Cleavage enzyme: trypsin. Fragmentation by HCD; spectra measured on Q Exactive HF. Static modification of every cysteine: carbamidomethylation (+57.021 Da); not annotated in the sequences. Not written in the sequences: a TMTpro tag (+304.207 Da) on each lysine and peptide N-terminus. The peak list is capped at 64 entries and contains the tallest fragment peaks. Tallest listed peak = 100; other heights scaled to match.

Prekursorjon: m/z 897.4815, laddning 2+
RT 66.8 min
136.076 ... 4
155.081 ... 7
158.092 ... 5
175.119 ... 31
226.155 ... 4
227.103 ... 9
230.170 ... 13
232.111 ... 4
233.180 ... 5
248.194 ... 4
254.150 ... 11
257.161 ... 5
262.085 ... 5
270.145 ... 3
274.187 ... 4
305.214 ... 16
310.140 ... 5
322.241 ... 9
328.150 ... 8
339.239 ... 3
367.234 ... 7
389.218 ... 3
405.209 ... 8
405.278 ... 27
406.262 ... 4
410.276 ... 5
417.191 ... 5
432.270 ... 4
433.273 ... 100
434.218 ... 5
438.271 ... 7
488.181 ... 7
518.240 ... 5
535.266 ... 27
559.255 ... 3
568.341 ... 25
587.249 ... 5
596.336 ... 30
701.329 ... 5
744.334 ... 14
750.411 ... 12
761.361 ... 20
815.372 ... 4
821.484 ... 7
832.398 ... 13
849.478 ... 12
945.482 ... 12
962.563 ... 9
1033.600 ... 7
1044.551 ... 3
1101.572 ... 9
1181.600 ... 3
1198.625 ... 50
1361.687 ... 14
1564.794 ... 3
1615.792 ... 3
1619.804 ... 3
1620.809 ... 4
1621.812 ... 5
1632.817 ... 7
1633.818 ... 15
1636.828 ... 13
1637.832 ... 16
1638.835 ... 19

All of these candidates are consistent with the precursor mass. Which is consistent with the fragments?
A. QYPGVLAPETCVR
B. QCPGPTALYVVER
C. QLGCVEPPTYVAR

QYPGVLAPETCVR, choice A.

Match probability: 99%
Peak identities:
y1: 175.119
y2: 274.187
y3: 434.218
y4: 535.266
y6: 761.361
y7: 832.398
y8: 945.482
y9: 1044.551
y10: 1101.572
y11: 1198.625
y12: 1361.687
b1: 433.273
b2: 596.336
b4: 750.411
b5: 849.478
b6: 962.563
b7: 1033.600
y1-17: 158.092
y2-17: 257.161
y3-17: 417.191
y4-17: 518.240
y6-17: 744.334
y7-17: 815.372
y11-17: 1181.600
a1: 405.278
a2: 568.341
a5: 821.484
PG internal: 155.081
PE internal: 227.103
PGV internal: 254.150
TC internal: 262.085
PET-18 internal: 310.140
PET internal: 328.150
PGVL internal: 367.234
PGVLA internal: 438.271
PETC internal: 488.181
PETCV internal: 587.249
imm(Y): 136.076
cleaved tag: 305.214